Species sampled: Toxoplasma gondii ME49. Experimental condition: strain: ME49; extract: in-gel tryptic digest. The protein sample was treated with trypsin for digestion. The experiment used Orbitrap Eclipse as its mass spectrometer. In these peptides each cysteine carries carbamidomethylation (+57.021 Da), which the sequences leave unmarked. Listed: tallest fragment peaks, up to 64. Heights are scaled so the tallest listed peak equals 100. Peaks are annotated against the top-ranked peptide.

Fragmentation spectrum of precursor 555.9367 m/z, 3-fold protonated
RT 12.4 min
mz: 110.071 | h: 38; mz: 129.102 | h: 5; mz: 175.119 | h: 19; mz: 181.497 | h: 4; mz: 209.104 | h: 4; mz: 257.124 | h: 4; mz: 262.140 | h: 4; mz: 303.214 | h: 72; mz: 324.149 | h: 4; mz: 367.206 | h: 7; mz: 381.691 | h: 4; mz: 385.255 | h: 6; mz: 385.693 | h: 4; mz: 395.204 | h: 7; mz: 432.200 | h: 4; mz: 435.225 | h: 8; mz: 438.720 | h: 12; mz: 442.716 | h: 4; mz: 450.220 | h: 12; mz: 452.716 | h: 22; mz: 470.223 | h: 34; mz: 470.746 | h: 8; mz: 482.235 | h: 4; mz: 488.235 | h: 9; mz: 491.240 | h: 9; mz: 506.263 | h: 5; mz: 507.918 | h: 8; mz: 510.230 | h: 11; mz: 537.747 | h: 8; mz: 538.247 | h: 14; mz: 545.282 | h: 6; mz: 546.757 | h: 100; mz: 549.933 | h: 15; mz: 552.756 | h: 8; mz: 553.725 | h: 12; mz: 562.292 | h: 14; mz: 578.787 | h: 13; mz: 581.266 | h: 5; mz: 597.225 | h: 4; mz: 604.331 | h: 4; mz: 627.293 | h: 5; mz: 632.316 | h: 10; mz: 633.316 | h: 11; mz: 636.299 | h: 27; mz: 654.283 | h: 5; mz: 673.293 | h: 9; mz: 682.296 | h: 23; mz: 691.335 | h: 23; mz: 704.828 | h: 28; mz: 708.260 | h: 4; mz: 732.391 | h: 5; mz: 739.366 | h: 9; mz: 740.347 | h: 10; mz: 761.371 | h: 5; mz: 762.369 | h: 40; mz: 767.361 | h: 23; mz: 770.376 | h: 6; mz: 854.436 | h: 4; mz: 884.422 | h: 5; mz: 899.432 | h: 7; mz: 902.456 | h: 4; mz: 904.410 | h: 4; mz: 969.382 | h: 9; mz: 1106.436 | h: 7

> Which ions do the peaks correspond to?
175.119	y(1)
303.214	y(2)
562.292	y(5)
691.335	y(6)
762.369	y(7)
381.691	y(7)++
899.432	y(8)
450.220	y(8)++
578.787	y(11)++
636.299	y(12)++
704.828	y(13)++
470.223	y(13)+++
761.371	y(14)++
507.918	y(14)+++
395.204	b(4)
510.230	b(5)
654.283	b(7)
767.361	b(8)
452.716	b(9)++
488.235	b(10)++
552.756	b(11)++
581.266	b(12)++
682.296	b(14)++
627.293	y(12)-H2O++
673.293	b(14)-H2O++
367.206	a(4)
482.235	a(5)
739.366	a(8)
549.933	prec-H2O+++
209.104	int. HA
110.071	imm. H

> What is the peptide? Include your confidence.
GSLHDSGLHAEGSDKR
How sure: 0.99